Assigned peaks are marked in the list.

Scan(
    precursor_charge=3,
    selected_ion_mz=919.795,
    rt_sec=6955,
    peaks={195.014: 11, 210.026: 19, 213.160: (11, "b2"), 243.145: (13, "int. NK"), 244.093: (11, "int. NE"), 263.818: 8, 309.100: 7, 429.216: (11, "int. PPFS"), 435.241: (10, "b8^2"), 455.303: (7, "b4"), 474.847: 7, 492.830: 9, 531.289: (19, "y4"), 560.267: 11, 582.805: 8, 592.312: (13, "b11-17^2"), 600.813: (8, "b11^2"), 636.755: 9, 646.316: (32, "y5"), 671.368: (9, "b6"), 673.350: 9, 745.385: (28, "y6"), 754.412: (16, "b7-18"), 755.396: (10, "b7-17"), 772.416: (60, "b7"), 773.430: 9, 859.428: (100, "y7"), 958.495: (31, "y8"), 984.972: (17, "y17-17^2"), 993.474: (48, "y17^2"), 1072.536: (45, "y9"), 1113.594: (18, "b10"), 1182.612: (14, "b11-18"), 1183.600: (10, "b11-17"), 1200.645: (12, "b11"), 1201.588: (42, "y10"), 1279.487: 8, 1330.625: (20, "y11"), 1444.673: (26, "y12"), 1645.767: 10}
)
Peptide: VINKSETPPFSINEENVNVDENIR
Certainty: 99%
Also possible: none
Monoisotopic mass: 2756.3617 Da
Intensity explained: 84%
Cleavages seen: 16 of 23
Protein: Aspartate--tRNA ligase (aspS, P67014)
Location: 104-127

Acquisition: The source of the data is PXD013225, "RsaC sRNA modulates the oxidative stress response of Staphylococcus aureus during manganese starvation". The biological material was derived from Staphylococcus aureus. The study examines how the atypical small RNA RsaC of Staphylococcus aureus controls the oxidative stress response, manganese import and nutritional immunity. Label-free proteomics compared cytoplasmic proteins of tested strains grown for 6 h in BHI or in manganese-depleted (chelex-treated) BHI with or without added MnCl2. Experimental condition: material: cytoplasmic proteins; method: label-free nanoLC-MS/MS. Enzymatic digestion was performed using trypsin.